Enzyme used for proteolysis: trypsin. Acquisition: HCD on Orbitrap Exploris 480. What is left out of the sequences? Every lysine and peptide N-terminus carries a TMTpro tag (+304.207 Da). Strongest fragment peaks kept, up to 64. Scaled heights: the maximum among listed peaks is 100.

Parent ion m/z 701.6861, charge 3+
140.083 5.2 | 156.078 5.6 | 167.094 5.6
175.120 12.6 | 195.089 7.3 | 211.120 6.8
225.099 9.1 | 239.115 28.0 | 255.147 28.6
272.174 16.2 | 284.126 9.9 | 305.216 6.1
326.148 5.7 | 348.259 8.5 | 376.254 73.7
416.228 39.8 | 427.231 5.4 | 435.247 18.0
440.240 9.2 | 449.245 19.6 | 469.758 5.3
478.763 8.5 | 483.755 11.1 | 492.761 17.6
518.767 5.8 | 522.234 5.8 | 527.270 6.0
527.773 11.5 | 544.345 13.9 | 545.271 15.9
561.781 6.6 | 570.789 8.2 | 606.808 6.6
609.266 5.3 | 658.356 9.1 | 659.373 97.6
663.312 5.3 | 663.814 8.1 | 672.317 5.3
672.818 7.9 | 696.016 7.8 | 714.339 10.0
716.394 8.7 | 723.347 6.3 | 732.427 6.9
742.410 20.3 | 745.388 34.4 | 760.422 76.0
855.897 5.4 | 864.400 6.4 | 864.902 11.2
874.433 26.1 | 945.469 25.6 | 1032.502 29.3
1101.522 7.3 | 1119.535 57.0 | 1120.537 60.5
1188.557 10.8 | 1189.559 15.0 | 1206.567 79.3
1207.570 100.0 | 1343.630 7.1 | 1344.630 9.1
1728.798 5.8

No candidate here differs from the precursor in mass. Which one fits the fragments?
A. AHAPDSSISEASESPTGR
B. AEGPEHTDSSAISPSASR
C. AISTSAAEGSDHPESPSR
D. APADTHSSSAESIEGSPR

APADTHSSSAESIEGSPR, listed as D. Matched ions (b and y): 3 for A, 4 for B, 3 for C and 21 for D.

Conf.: very strong, 99%
Peak annotations: 175.120 [y1]; 272.174 [y2]; 416.228 [y4]; 545.271 [y5]; 658.356 [y6]; 745.388 [y7]; 874.433 [y8]; 945.469 [y9]; 1032.502 [y10]; 1119.535 [y11]; 1206.567 [y12]; 1343.630 [y13]; 672.317 [y13^2+]; 864.400 [y17^2+]; 376.254 [b1]; 544.345 [b3]; 659.373 [b4]; 760.422 [b5]; 449.245 [b6^2+]; 492.761 [b7^2+]; 723.347 [b12^2+]; 255.147 [y2-NH3]; 1101.522 [y11-H2O]; 1188.557 [y12-H2O]; 663.312 [y13-H2O^2+]; 742.410 [b5-H2O]; 440.240 [b6-H2O^2+]; 483.755 [b7-H2O^2+]; 527.270 [b8-H2O^2+]; 570.789 [b9-H2O^2+]; 714.339 [b12-H2O^2+]; 348.259 [a1]; 732.427 [a5]; 696.016 [prec-NH3^3+]; 211.120 [TH-CO internal]; 225.099 [HS internal]; 239.115 [TH internal]; 284.126 [PAD internal]; 326.148 [THS internal]; 522.234 [PADTH internal]; 609.266 [PADTHS internal]; 305.216 [intact tag]; 663.814 [y13-H2O^2+ isotope]; 672.818 [y13^2+ isotope]; 864.902 [y17^2+ isotope]; 1120.537 [y11 isotope]; 1189.559 [y12-H2O isotope]; 1207.570 [y12 isotope]; 1344.630 [y13 isotope]